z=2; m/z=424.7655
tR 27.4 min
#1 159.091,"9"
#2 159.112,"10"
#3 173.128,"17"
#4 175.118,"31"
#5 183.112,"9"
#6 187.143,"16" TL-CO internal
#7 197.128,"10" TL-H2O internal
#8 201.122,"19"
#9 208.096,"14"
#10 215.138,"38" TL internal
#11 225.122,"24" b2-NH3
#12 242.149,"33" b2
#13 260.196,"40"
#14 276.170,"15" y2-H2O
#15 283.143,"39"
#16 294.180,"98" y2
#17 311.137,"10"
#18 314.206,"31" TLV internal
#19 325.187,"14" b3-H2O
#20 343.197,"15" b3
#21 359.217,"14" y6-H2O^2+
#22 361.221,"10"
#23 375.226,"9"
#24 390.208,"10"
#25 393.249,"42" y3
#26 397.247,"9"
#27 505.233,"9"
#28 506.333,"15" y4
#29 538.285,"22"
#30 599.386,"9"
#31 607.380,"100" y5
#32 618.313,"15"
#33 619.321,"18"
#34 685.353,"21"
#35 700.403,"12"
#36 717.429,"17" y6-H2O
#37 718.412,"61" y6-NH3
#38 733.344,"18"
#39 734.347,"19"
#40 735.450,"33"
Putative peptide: LQTLVFK
Probability correct: 99%
Modified residues: none; Molecular formula: C41H69N9O10; Theoretical neutral mass: 847.5167 Da; Precursor mass error: -0.3 ppm; Share of listed intensity explained: 57%; Bond coverage: 4 of 6; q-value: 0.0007; Order not fixed by the main ion series: L1-Q2, F6-K7

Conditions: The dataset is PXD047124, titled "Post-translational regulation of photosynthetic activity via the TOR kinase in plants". Species: Nicotiana benthamiana. Conditions of this sample: material: leaf; treatment: biotin labelling; time: 30 min; extract: streptavidin enrichment of biotinylated proteins. The proteins had been digested by trypsin. The peptide ions were fragmented by HCD; the mass spectrometer was Q Exactive.